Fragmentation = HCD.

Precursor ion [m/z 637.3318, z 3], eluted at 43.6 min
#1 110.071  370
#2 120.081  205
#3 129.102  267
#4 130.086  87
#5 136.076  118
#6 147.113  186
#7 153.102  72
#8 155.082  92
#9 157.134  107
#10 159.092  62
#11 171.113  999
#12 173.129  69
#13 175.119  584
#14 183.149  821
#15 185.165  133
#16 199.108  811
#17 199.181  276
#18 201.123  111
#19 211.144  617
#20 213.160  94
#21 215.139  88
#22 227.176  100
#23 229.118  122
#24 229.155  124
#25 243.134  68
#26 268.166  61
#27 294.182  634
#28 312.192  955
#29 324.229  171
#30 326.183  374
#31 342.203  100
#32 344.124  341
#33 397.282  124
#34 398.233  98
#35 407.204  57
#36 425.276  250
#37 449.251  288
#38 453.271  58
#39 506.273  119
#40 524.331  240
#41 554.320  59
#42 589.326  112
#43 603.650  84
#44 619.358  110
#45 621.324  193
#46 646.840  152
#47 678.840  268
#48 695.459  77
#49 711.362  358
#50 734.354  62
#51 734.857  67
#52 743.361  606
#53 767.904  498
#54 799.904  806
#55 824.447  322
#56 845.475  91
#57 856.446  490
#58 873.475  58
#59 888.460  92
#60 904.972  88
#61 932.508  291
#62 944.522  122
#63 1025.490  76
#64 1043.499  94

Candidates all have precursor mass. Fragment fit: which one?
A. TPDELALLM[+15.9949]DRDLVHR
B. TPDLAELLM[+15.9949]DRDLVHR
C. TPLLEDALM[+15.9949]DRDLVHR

(C)
Matched b and y ion counts: 7 for A, 7 for B and 13 for C.

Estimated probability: 99%
Assigned peaks: y_1 (175.119), y_4 (524.331), y_6++ (398.233), y_10++ (621.324), y_11++ (678.840), y_12++ (743.361), y_14++ (856.446), y_15++ (904.972), y_15+++ (603.650), b_2 (199.108), b_3 (312.192), b_4 (425.276), b_5 (554.320), b_14++ (799.904), y_10-CH4SO++ (589.326), y_11-CH4SO++ (646.840), y_12-CH4SO++ (711.362), y_12-H2O++ (734.354), y_14-CH4SO++ (824.447), b_3-H2O (294.182), a_2 (171.113), a_4 (397.282), PL-CO internal (183.149), LV-CO internal (185.165), LL-CO internal (199.181), DL-CO internal (201.123), PL internal (211.144), LV internal (213.160), LE-CO internal (215.139), LL internal (227.176), DL internal (229.118), LE internal (243.134), PLL internal (324.229), PLLE internal (453.271), immonium H (110.071), y_12-H2O++ isotope (734.857)